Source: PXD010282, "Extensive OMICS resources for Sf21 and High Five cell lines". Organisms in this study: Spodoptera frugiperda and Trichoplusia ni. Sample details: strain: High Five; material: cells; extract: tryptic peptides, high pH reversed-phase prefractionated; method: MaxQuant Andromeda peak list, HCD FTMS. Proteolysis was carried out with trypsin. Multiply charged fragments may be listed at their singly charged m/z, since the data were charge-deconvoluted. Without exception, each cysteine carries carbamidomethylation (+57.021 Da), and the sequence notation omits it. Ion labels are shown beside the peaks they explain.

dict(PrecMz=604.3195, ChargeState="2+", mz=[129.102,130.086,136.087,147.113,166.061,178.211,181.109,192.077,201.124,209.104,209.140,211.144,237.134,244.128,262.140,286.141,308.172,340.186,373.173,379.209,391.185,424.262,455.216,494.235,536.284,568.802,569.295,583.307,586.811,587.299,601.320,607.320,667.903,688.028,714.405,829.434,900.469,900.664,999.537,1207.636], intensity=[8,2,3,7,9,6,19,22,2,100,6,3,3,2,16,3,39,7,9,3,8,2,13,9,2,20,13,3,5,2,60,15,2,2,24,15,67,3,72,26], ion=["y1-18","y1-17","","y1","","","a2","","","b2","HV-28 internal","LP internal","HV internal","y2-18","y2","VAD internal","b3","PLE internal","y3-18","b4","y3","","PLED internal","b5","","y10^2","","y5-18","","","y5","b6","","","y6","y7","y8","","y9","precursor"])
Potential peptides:
#1 AHVADLPLEDK (confidence 99%)
Modifications: none; Calculated mass: 1206.6245 Da; Explained intensity: 88%; Bond coverage: 9 of 10; Neutral mass: 1206.624 Da